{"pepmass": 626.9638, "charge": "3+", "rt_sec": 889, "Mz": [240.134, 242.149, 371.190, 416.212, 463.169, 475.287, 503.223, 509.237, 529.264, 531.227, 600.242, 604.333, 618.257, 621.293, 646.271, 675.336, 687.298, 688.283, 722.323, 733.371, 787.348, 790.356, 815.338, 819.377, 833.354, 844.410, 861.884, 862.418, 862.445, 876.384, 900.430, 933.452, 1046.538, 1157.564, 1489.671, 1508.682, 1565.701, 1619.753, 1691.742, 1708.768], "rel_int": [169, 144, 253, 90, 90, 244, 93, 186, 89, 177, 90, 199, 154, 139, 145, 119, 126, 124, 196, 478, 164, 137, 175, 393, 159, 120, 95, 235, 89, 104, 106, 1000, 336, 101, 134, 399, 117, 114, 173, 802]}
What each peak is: y4 at 475.287; y5 at 604.333; y6 at 733.371; y7 at 862.418; y8 at 933.452; y9 at 1046.538; y13 at 1508.682; y14++ at 819.377; y15 at 1708.768; b2 at 242.149; b3 at 371.190; b4 at 531.227; b5 at 618.257; b7 at 833.354; y7-H2O at 844.410; y10-NH3 at 1157.564; y14-H2O at 1619.753; y15-NH3 at 1691.742; b5-H2O at 600.242; b7-H2O at 815.338; prec-NH3+++ at 621.293; internal SSQL at 416.212
Matches:
* [Carbamidomethyl]-IAEC[Carbamidomethyl]SSQLAEEEEKAK | 90%
Modified residues: carbamidomethylation on the N-terminus and carbamidomethylation on C4 | Monoisotopic mass: 1877.8677 Da | Precursor error: +1.0 ppm | From protein: Myosin-10 (Myh10, Q61879) | Residues: 1008-1023 | Species: Mus musculus | Neutral mass: 1877.870 Da

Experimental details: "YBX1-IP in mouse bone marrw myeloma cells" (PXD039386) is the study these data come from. The sample material stems from Mus musculus. Sample conditions: material: bone marrow myeloma cells; treatment: immunoprecipitation with anti-YBX1 antibody; extract: YBX1 immunoprecipitate, in-gel trypsin digest. Digestion was done with trypsin. Fragmentation: CID; instrument: Q Exactive HF.